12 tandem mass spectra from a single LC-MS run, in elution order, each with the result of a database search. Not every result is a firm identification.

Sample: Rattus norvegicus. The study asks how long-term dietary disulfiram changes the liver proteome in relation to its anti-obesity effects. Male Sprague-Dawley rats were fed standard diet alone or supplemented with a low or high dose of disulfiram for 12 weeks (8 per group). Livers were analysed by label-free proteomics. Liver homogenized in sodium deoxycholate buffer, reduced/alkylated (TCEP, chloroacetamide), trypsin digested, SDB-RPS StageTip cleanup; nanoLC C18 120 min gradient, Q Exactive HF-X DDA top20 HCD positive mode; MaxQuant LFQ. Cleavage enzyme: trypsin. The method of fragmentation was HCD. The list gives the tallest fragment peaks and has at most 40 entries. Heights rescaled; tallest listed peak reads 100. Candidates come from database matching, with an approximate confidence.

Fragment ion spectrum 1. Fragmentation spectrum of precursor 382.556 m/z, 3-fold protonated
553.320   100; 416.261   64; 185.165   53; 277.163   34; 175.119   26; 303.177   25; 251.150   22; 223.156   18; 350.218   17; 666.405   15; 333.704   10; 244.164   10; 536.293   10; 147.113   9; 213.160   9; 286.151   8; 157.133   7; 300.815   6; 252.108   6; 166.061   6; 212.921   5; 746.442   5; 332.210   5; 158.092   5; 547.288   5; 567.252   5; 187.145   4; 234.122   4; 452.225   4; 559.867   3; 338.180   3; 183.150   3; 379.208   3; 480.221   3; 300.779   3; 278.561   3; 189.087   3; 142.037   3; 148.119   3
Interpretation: VLATAHHQLR
Assignment confidence: toss-up, 40%
Other possibilities: anything else (toss-up, 60%)
Marked peaks: {"y(1)-NH3": 158.092, "y(1)": 175.119, "a(2)": 185.165, "b(2)": 213.160, "y(4)++": 277.163, "int HQL": 379.208, "y(3)": 416.261, "y(4)-NH3": 536.293, "y(4)": 553.320}

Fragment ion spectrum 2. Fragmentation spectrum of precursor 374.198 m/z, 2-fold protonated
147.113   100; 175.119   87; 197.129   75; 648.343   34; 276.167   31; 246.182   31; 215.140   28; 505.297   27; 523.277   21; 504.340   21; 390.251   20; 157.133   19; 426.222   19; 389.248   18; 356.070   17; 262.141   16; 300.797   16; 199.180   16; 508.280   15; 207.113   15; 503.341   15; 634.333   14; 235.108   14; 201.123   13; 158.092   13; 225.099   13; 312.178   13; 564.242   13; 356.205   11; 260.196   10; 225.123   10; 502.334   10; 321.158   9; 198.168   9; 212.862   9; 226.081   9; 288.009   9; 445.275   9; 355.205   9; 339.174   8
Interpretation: no confident match

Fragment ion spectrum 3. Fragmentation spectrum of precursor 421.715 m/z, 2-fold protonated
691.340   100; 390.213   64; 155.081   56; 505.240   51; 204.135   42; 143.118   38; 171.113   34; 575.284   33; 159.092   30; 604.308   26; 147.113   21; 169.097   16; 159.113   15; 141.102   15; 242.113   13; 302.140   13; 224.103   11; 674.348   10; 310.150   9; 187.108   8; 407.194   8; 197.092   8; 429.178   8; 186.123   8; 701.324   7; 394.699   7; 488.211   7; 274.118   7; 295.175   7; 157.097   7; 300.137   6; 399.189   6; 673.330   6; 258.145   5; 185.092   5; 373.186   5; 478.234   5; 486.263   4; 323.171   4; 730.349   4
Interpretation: none found

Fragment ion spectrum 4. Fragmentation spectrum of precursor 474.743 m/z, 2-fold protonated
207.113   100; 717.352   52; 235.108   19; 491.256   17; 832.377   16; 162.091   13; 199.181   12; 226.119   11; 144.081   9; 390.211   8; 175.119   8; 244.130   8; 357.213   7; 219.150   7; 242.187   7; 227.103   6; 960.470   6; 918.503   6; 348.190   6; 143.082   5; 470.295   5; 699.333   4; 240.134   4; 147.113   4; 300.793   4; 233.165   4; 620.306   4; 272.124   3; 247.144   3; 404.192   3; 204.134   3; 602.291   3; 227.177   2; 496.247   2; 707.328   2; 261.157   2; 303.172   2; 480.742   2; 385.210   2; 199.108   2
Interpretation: not identified

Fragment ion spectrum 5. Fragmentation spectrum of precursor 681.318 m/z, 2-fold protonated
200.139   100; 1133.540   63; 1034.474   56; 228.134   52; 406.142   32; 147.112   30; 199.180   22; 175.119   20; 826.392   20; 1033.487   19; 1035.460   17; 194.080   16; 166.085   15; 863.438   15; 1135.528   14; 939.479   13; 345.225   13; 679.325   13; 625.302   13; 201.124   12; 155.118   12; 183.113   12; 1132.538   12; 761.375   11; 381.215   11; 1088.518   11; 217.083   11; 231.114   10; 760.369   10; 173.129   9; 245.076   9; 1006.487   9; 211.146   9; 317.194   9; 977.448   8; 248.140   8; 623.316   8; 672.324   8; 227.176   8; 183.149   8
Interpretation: QFM[Oxidation]IFTQSSEK
Assignment confidence: likely, 65%
Other possibilities: anything else (long shot, 35%)
Marked peaks: {"y(1)": 147.112, "a(2)": 248.140, "b(3)-NH3": 406.142, "p-H2O++": 672.324, "y(6)": 679.325, "y(7)": 826.392, "y(8)": 939.479}

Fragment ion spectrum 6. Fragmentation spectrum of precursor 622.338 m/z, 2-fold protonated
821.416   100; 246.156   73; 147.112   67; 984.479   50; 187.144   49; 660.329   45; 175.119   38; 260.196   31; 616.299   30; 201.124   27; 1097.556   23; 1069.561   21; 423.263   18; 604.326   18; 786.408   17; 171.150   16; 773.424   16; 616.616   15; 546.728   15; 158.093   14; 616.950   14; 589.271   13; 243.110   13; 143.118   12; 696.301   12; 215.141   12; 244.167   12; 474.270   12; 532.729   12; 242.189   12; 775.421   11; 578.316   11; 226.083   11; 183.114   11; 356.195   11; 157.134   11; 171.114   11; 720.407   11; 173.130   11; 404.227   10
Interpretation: RTYTLADYLK
Assignment confidence: toss-up, 50%
Other possibilities: anything else (toss-up, 50%)
Marked peaks: {"y(1)": 147.112, "y(2)": 260.196, "y(3)": 423.263, "b(7)": 821.416, "b(8)": 984.479, "y(9)-H2O": 1069.561, "b(9)": 1097.556}

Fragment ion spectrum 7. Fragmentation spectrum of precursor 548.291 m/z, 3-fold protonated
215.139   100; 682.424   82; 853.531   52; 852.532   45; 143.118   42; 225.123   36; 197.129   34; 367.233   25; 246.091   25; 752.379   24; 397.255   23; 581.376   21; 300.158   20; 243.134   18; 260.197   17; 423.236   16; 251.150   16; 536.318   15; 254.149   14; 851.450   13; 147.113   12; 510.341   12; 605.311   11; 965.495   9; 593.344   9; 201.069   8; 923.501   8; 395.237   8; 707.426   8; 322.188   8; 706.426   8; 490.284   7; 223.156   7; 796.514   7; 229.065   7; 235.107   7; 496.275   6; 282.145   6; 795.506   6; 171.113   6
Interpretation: none found
Some peaks fit a peptide that may have been co-isolated: ELGITALHIK, 2+, precursor 547.83. Ions: y(1) 147.113, b(2) 243.134, y(2) 260.197, b(3) 300.158, y(3) 397.255, y(4) 510.341, y(5) 581.376, y(6) 682.424, y(7) 795.506, y(8) 852.532

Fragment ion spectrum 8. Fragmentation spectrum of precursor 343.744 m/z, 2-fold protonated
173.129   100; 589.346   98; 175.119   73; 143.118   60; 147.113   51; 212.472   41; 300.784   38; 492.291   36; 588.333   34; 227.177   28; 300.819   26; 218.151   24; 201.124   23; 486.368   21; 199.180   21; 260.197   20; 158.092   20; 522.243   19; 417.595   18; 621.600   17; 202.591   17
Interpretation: unknown

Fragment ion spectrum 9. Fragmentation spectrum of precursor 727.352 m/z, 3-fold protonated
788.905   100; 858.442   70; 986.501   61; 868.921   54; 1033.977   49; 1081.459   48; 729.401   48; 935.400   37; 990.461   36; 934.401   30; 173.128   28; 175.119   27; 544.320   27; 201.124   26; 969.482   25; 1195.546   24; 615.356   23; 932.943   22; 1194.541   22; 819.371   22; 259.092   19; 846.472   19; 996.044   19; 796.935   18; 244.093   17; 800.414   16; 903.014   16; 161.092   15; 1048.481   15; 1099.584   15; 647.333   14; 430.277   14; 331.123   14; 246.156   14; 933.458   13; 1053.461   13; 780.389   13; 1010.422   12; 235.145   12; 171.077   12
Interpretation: unidentified

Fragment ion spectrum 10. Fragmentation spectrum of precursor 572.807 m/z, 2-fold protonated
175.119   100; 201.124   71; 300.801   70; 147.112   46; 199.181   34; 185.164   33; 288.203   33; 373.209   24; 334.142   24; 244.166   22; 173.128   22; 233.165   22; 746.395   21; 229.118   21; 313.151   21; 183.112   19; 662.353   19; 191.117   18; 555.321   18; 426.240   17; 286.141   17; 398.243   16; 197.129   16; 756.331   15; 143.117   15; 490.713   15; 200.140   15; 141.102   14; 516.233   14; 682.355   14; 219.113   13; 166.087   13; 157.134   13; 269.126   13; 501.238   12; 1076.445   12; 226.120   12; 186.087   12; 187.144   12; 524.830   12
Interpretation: no peptide assigned

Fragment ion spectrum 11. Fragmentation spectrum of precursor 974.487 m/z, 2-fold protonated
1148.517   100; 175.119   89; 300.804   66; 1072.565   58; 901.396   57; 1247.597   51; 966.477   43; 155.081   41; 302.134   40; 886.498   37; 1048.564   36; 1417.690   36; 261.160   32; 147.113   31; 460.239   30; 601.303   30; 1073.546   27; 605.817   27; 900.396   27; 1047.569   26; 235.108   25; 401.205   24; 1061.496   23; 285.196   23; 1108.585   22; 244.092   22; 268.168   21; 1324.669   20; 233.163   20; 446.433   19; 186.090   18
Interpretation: unknown

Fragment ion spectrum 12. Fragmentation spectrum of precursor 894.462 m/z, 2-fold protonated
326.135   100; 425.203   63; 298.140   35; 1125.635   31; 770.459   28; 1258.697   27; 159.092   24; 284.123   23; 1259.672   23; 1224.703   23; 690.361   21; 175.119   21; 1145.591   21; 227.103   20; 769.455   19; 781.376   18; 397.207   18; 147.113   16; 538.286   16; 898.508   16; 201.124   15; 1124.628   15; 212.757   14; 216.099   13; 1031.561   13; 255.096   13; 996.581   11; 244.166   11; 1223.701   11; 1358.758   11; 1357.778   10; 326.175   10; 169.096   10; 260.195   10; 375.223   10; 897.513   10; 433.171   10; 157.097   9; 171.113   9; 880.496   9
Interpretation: not identified